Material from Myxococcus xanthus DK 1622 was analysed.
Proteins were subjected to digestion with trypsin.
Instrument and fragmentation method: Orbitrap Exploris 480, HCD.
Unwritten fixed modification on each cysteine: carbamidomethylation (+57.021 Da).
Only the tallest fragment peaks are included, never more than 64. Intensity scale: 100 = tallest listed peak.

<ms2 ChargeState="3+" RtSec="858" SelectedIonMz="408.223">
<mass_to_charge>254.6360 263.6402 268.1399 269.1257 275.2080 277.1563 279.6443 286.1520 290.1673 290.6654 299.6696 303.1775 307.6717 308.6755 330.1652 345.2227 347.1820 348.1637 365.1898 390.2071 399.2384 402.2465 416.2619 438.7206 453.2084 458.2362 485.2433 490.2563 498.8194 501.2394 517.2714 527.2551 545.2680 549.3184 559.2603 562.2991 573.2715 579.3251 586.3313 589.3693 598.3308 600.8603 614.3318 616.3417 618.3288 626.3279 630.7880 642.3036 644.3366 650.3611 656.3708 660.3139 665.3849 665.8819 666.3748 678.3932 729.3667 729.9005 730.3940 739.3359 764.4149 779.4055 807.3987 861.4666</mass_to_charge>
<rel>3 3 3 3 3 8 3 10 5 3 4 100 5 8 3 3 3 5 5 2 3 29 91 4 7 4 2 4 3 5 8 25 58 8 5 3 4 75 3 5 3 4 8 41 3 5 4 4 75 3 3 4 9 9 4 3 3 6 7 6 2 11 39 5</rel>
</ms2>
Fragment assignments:
303.1775,y3
416.2619,y4
579.3251,y5
290.1673,y5++
678.3932,y6
286.1520,b2
458.2362,b4
545.2680,b5
644.3366,b6
807.3987,b7
399.2384,y4-NH3
562.2991,y5-NH3
268.1399,b2-H2O
269.1257,b2-NH3
527.2551,b5-H2O
626.3279,b6-H2O
517.2714,a5
616.3417,a6
779.4055,a7
277.1563,internal YL
What it could be: {"ERATSVYLAGR": 0.99}
Modified residues: none | Chemical formula: C52H87N17O17 | Theoretical neutral mass: 1221.6466 Da | Matched intensity: 72% | Protein match: exoribonuclease II (MXAN_0024, Q1DGB6) | Location: 235-245 | Organism: Myxococcus xanthus | Residues the ladder does not order: E1-R2, A3-T4, A9-R11
Looks chimeric with: QVHPNTFGVAR [z=3] - y3 345.2227, y4 402.2465, y5 549.3184, y6 650.3611